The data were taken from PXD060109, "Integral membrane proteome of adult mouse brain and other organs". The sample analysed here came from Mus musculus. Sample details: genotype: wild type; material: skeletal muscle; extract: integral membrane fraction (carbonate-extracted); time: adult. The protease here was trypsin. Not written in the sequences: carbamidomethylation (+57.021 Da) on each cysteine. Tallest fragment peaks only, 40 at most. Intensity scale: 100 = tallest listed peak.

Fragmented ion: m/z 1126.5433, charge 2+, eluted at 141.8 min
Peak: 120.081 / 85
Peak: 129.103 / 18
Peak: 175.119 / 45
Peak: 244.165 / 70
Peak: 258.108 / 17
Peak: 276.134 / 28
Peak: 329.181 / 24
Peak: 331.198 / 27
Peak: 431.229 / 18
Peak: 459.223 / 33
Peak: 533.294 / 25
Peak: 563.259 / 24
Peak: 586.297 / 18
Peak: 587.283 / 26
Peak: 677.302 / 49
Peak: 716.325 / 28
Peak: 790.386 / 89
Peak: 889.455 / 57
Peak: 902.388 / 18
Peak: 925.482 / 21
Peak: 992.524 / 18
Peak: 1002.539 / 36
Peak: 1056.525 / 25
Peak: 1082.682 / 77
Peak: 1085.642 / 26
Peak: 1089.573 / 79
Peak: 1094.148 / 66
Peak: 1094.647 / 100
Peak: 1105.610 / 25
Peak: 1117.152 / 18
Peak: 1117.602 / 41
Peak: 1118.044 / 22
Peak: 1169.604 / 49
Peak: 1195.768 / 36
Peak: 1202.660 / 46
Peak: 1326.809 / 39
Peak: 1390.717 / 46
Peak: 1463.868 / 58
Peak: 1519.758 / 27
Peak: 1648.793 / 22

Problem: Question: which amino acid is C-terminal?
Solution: R (arginine).

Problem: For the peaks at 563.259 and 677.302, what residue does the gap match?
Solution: Spacing 114.043 -> asparagine (N), residue mass 114.043.

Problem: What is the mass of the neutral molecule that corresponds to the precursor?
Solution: 2251.072 Da [(m/z − 1.00728) × 2].

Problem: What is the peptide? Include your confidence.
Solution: QSLFQEEGMLSLVLNCIDR
How sure: 90%

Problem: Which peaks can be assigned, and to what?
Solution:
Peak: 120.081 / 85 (imm F)
Peak: 129.103 / 18 (n/a)
Peak: 175.119 / 45 (y1)
Peak: 244.165 / 70 (n/a)
Peak: 258.108 / 17 (internal-QE)
Peak: 276.134 / 28 (internal-FQ)
Peak: 329.181 / 24 (b3)
Peak: 331.198 / 27 (n/a)
Peak: 431.229 / 18 (n/a)
Peak: 459.223 / 33 (b4-NH3)
Peak: 533.294 / 25 (n/a)
Peak: 563.259 / 24 (y4)
Peak: 586.297 / 18 (b5-H2O)
Peak: 587.283 / 26 (b5-NH3)
Peak: 677.302 / 49 (y5)
Peak: 716.325 / 28 (b6-NH3)
Peak: 790.386 / 89 (y6)
Peak: 889.455 / 57 (y7)
Peak: 902.388 / 18 (b8-NH3)
Peak: 925.482 / 21 (n/a)
Peak: 992.524 / 18 (n/a)
Peak: 1002.539 / 36 (y8)
Peak: 1056.525 / 25 (n/a)
Peak: 1082.682 / 77 (n/a)
Peak: 1085.642 / 26 (n/a)
Peak: 1089.573 / 79 (y9)
Peak: 1094.148 / 66 (n/a)
Peak: 1094.647 / 100 (n/a)
Peak: 1105.610 / 25 (n/a)
Peak: 1117.152 / 18 (n/a)
Peak: 1117.602 / 41 (n/a)
Peak: 1118.044 / 22 (precursor-NH3^2+)
Peak: 1169.604 / 49 (n/a)
Peak: 1195.768 / 36 (n/a)
Peak: 1202.660 / 46 (y10)
Peak: 1326.809 / 39 (n/a)
Peak: 1390.717 / 46 (y12)
Peak: 1463.868 / 58 (n/a)
Peak: 1519.758 / 27 (y13)
Peak: 1648.793 / 22 (y14)

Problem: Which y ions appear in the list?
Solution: y1, y4, y5, y6, y7, y8, y9, y10, y12, y13 and y14.

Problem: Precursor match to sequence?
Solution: The calculated m/z equals 1126.5561; accordingly, the error equals -11.4 ppm.

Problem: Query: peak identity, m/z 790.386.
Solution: m/z 790.386 is y6: the last 6 residues (LNCIDR), charge 1+.